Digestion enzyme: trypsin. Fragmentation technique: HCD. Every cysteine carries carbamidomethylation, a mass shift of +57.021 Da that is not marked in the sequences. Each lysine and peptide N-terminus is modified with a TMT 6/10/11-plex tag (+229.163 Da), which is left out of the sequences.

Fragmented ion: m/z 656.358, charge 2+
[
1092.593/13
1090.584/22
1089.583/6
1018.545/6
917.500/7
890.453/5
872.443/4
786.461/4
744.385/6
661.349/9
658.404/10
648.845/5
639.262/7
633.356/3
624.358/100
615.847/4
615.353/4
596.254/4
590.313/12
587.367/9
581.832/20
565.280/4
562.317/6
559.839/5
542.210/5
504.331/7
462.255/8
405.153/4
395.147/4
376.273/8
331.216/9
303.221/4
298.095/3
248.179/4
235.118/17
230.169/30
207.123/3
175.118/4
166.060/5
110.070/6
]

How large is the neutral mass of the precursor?
Evaluating 2 × (m/z − 1.00728) gives 1310.701 Da.

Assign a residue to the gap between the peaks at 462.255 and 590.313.
The gap is 128.058, which matches glutamine (Q), residue mass 128.059.

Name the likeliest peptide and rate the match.
TMQAM[Oxidation]QK
Est. probability: 99%

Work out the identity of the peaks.
230.169 intact tag
303.221 a1
331.216 b1
376.273 y1
462.255 b2
504.331 y2
562.317 a3
587.367 y3-64
590.313 b3
624.358 precursor-64(2+)
633.356 y3-18
658.404 y4-64
661.349 b4
744.385 b5-64
786.461 y5-64
872.443 b6-64
917.500 y6-64

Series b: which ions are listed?
b1, b2, b3 and b4.

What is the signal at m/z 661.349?
Assignment for m/z 661.349: b4, i.e. the first 4 residues (TMQA), charge 1+.

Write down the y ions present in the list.
y1 and y2.